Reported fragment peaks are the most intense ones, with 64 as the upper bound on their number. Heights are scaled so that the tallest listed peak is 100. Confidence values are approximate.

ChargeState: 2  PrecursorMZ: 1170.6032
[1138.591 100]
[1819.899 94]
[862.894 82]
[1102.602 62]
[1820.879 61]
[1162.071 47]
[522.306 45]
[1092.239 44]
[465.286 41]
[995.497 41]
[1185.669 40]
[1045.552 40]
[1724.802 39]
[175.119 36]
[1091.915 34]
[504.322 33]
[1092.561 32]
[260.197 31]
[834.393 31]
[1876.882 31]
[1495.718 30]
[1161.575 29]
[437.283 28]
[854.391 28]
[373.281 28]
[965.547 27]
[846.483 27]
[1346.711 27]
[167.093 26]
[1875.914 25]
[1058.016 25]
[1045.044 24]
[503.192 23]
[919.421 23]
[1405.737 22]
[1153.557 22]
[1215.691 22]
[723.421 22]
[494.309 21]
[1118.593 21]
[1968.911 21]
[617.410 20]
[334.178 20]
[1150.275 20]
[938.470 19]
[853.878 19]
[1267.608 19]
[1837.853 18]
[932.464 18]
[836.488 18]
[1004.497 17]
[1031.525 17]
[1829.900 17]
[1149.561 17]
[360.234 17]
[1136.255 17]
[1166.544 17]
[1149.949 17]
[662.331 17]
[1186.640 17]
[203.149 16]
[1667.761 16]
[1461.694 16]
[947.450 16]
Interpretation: YGIIC[+71.0371]M[+15.9949]EDLIHEIYTVGKR
Confidence in the match: 35%
Other contenders: none found
Measured neutral mass: 2339.192 Da
Peaks accounted for: 175.119 y1; 334.178 b3; 360.234 y3; 723.421 y6; 836.488 y7; 938.470 y15-H2O 2+; 947.450 y15 2+; 965.547 y8; 995.497 y16-NH3 2+; 1102.602 y9; 1138.591 parent-CH4SO 2+; 1161.575 parent-H2O 2+; 1162.071 parent-NH3 2+; 1215.691 y10; 1875.914 y15-H2O; 1876.882 y15-NH3

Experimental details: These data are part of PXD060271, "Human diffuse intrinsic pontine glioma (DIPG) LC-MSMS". Organism(s): Homo sapiens. The proteins underwent trypsin digestion. The spectra come from Q Exactive HF, and fragmentation was by HCD.